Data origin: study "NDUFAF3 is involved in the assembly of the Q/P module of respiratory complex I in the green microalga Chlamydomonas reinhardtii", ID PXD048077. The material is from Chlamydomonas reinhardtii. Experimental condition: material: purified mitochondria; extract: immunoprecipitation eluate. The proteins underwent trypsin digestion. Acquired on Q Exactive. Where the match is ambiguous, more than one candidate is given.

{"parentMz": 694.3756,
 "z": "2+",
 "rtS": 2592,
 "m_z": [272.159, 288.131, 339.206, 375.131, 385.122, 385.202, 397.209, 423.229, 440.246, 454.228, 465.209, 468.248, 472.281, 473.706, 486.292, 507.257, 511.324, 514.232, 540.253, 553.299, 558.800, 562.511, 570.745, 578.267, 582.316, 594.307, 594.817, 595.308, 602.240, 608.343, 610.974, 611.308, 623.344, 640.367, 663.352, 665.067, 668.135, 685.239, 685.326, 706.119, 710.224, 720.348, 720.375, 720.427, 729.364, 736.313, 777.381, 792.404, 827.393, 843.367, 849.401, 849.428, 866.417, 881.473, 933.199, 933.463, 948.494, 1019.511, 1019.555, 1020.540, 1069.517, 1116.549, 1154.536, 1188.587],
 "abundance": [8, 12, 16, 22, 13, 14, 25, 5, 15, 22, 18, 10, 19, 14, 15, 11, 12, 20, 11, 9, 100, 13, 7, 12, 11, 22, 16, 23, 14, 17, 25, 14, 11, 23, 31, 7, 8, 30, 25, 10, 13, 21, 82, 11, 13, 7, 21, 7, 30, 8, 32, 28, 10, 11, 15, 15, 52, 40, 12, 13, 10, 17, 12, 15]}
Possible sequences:
* SLAPAVEGGVGGFAR - 99%
Mass error: +8.0 ppm
Protein match: Glycine cleavage system P protein (CHLRE_12g534800v5, A8IVM9)
Position in protein: 522-536
Species: Chlamydomonas reinhardtii
Specificity: one end was not made by the enzyme
Order not shown by the fragments: S1-L2, G9-V10, G11-R15
Labelled peaks:
272.159 b3
397.209 int. PAVE
440.246 b5
454.228 int. PAVEG
507.257 y5
558.800 y12(2+)
594.307 y13(2+)
663.352 y7
720.375 y8
849.428 y9
881.473 b10
948.494 y10
1019.511 y11